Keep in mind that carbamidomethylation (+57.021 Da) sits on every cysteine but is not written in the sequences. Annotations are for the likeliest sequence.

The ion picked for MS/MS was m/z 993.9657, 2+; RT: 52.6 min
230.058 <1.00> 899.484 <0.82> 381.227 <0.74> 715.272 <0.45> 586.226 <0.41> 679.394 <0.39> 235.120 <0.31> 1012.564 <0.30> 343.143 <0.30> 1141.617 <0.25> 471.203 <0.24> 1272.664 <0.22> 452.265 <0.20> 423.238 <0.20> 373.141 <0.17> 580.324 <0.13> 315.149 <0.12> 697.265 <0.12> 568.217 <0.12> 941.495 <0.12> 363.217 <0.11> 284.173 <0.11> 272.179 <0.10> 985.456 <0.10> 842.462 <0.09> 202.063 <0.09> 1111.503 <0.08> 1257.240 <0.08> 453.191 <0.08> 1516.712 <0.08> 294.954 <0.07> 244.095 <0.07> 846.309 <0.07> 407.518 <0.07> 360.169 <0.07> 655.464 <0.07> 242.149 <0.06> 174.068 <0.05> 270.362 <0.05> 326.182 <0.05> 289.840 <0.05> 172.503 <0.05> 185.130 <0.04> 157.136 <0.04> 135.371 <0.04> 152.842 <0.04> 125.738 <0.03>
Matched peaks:
284.173  y2+ +HK
381.227  y3+ +P
452.265  y4+ +A
580.324  y5+ +Q
679.394  y6+ +V
842.462  y7+ +Y
899.484  y8+ +G
1012.564  y9+ +L
1141.617  y10+ +E
1516.712  y13+ +DEM
363.217  y3-H2O+
235.120  internal PH
242.149  internal IQ
244.095  internal QD
Peptide: [+43.0058]-WIQDEMELGYVQAPHK
Match confidence: fairly high
Modifications: carbamylation on the N-terminus | Chemical formula: C89H131N23O27S | Bond coverage: 10 of 15 | Protein: Protein-arginine deiminase type-3 (PADI3, Q9ULW8) | Residues: 347-362 | Taxon: Homo sapiens | Precursor neutral mass: 1985.917 Da | Stretches of unproven order: W1-Q3, D4-M6, H15-K16

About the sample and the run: Sample source (organism): Homo sapiens. Enzyme used for proteolysis: trypsin. Fragmentation mode: HCD.